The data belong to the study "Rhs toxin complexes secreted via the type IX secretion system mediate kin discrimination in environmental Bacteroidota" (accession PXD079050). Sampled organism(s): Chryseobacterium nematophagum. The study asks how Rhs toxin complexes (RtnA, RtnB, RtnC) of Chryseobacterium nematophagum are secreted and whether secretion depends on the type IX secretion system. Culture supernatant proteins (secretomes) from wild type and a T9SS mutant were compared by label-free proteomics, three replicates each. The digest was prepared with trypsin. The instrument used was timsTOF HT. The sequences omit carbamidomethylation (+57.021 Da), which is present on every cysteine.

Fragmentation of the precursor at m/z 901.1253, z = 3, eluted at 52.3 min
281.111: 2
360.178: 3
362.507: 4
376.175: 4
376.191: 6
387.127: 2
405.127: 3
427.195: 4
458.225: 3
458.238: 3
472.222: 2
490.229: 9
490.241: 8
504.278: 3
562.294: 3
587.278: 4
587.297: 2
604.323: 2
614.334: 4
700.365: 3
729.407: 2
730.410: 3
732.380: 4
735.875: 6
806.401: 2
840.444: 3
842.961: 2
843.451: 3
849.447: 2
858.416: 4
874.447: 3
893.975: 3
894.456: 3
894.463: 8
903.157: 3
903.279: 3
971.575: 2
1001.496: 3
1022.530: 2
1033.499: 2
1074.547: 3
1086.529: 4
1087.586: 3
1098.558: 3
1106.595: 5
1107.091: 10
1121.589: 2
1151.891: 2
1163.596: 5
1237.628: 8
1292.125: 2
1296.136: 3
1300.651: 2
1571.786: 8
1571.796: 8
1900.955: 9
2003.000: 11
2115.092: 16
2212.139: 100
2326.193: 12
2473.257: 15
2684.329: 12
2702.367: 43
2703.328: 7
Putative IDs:
1. LDFNPITDTLTNEAGEQIKLDEPK, probability 90%
PTMs: none
Elemental formula: C118H189N29O43
Precursor mass error: +1.7 ppm
Bonds covered: 10 of 23
Measured neutral mass: 2700.354 Da
Order not fixed by the main ion series: L1-D2, D8-L10, N12-E13, A14-I18, K19-K24
Ion assignments:
729.407 y6+
614.334 y11++
735.875 y13++
1571.796 y14+
1900.955 y17+
1001.496 y18++
2115.092 y19+
2212.139 y20+
2326.193 y21+
1163.596 y21++
2473.257 y22+
376.191 b3+
490.229 b4+
587.278 b5+
700.365 b6+
472.222 b4-H2O+
1098.558 b20-H2O++
458.225 int(LTNE)